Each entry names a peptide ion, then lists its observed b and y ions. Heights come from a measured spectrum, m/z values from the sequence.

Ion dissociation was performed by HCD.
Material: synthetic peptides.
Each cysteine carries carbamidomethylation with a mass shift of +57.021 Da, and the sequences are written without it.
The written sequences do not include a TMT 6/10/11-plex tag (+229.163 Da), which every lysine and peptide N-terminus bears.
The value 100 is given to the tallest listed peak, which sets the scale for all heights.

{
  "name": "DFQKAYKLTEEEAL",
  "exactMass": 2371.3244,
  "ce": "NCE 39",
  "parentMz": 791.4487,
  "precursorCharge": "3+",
  "ions": [[132.102,34,"y1"],[203.139,24,"y2"],[345.197,100,"b1"],[489.295,33,"b4^2+"],[492.266,25,"b2"],[524.813,23,"b5^2+"],[606.345,24,"b6^2+"],[620.324,28,"b3"],[784.974,21,"b7^2+"],[841.516,10,"b8^2+"],[877.011,7,"y11^2+"],[892.040,8,"b9^2+"],[956.561,13,"b10^2+"],[977.582,12,"b4"],[1014.575,10,"y13^2+"],[1021.082,13,"b11^2+"],[1048.619,10,"b5"],[1085.604,9,"b12^2+"],[1161.656,9,"y8"],[1211.682,10,"b6"],[1395.757,7,"y10"]]
}

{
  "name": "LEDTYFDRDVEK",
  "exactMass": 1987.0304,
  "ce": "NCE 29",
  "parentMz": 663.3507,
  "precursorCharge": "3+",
  "ions": [[343.254,5,"b1"],[376.276,11,"y1"],[438.261,47,"y5^2+"],[472.297,4,"b2"],[505.318,11,"y2"],[587.324,38,"b3"],[604.387,10,"y3"],[635.319,11,"b8^2+"],[650.840,2,"y8^2+"],[688.371,4,"b4"],[692.833,19,"b9^2+"],[701.364,100,"y9^2+"],[719.414,9,"y4"],[758.878,9,"y10^2+"],[806.888,10,"b11^2+"],[823.399,15,"y11^2+"],[851.435,10,"b5"],[998.503,2,"b6"],[1113.530,18,"b7"]]
}

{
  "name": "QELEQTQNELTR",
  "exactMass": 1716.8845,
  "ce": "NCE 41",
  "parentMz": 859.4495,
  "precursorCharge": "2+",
  "ions": [[175.119,75,"y1"],[276.167,14,"y2"],[358.229,68,"b1"],[389.251,32,"y3"],[487.271,100,"b2"],[518.293,11,"y4"],[600.355,55,"b3"],[632.336,11,"y5"],[729.398,77,"b4"],[760.395,10,"y6"],[857.457,45,"b5"],[861.442,14,"y7"],[958.504,17,"b6"],[989.501,24,"y8"],[1086.563,10,"b7"],[1118.544,16,"y9"],[1200.606,6,"b8"],[1231.628,23,"y10"],[1329.648,4,"b9"],[1360.670,15,"y11"]]
}

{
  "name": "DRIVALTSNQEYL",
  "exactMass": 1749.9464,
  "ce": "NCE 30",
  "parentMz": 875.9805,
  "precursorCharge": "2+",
  "ions": [[132.102,2,"y1"],[295.165,11,"y2"],[345.197,6,"b1"],[449.290,2,"b6^2+"],[499.813,3,"b7^2+"],[501.298,2,"b2"],[543.329,3,"b8^2+"],[600.351,11,"b9^2+"],[614.382,2,"b3"],[664.380,36,"b10^2+"],[713.451,6,"b4"],[728.901,100,"b11^2+"],[784.488,4,"b5"],[810.433,35,"b12^2+"],[897.572,7,"b6"],[998.620,3,"b7"],[1085.652,2,"b8"],[1199.695,5,"b9"],[1327.753,3,"b10"],[1456.796,6,"b11"]]
}

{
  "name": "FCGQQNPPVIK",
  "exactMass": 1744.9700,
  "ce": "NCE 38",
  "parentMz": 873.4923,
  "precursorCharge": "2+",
  "ions": [[376.276,71,"y1"],[377.239,25,"b1"],[391.771,5,"y5^2+"],[489.360,39,"y2"],[537.269,23,"b2"],[588.428,7,"y3"],[594.291,14,"b3"],[685.481,34,"y4"],[722.349,34,"b4"],[782.534,100,"y5"],[850.408,39,"b5"],[896.577,10,"y6"],[964.451,72,"b6"],[1061.504,3,"b7"],[1257.625,5,"b9"],[1369.746,3,"y10"]]
}

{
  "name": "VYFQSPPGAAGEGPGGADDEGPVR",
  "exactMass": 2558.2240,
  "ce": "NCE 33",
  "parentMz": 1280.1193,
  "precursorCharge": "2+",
  "ions": [[175.119,12,"y1"],[329.239,60,"b1"],[371.240,7,"y3"],[428.262,42,"y4"],[492.302,52,"b2"],[557.304,68,"y5"],[639.370,42,"b3"],[672.331,45,"y6"],[767.429,71,"b4"],[804.866,7,"y18^2+"],[853.392,33,"y19^2+"],[854.461,100,"b5"],[1069.491,7,"y11"],[1126.512,27,"y12"],[1176.625,12,"b9"],[1247.662,9,"b10"],[1312.576,14,"y14"],[1383.614,15,"y15"],[1433.726,12,"b12"],[1490.748,7,"b13"],[1511.672,11,"y17"],[1608.725,8,"y18"],[1705.778,26,"y19"]]
}

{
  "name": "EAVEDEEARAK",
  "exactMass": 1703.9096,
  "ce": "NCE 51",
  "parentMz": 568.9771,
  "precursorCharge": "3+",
  "ions": [[337.729,24,"y4^2+"],[359.213,81,"b1"],[376.276,42,"y1"],[402.250,33,"y5^2+"],[430.250,100,"b2"],[447.313,70,"y2"],[466.772,8,"y6^2+"],[529.318,59,"b3"],[658.361,25,"b4"],[674.451,6,"y4"],[773.388,70,"b5"],[803.494,3,"y5"],[902.430,18,"b6"],[932.536,5,"y6"],[1031.473,7,"b7"],[1047.563,2,"y7"],[1102.510,4,"b8"],[1176.606,4,"y8"]]
}

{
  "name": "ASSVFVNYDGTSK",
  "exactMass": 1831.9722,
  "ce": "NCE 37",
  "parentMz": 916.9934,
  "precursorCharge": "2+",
  "ions": [[301.207,37,"b1"],[376.276,33,"y1"],[388.239,31,"b2"],[463.308,25,"y2"],[475.271,59,"b3"],[564.355,10,"y3"],[574.340,67,"b4"],[621.377,100,"y4"],[721.408,59,"b5"],[736.404,20,"y5"],[820.477,20,"b6"],[899.467,16,"y6"],[934.520,8,"b7"],[1013.510,22,"y7"],[1112.578,6,"y8"],[1212.610,6,"b9"]]
}

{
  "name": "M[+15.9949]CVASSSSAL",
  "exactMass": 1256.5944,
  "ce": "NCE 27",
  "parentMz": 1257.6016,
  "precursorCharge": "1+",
  "ions": [[377.203,34,"y4"],[537.236,30,"b2"],[636.305,94,"b3"],[707.342,98,"b4"],[794.374,64,"b5"],[881.403,65,"y9"],[968.438,58,"b7"],[1055.470,65,"b8"],[1126.507,100,"b9"]]
}